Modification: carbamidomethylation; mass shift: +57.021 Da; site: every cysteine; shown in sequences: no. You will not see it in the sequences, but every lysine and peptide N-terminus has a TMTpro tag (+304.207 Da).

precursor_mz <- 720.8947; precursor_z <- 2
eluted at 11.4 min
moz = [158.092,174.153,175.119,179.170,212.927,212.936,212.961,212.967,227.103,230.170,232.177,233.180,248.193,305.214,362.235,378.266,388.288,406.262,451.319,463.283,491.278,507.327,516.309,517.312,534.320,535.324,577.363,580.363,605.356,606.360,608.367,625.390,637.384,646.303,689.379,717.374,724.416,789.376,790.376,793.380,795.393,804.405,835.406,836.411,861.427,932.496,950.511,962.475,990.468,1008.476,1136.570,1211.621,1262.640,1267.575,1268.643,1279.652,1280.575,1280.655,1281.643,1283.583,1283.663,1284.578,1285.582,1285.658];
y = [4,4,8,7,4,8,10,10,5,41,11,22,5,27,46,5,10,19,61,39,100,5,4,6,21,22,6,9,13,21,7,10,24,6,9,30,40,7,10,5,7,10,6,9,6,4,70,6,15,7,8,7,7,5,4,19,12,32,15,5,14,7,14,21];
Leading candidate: GEPESGEK
Probability: 99%
Other possibilities: none found
Mods: only the fixed ones
Chemical formula: C49[13C]14H103N11[15N]4O22
Precursor error: -0.3 ppm
Organism: Rattus norvegicus
Neutral mass: 1439.775 Da
Order not fixed by the main ion series: P3-E4
Fragment assignments: 227.103 internal-EP; 305.214 tag ion; 362.235 b(1)+; 451.319 y(1)+; 463.283 a(2)+; 491.278 b(2)+; 580.363 y(2)+; 637.384 y(3)+; 689.379 a(4)+; 717.374 b(4)+; 724.416 y(4)+; 804.405 b(5)+; 861.427 b(6)+; 932.496 y(6)-H2O+; 950.511 y(6)+; 962.475 a(7)+; 990.468 b(7)+

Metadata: Organism(s): Rattus norvegicus. Sample details: material: whole brain. enzyme=trypsin. MS instrument: Orbitrap Fusion | fragmentation: HCD.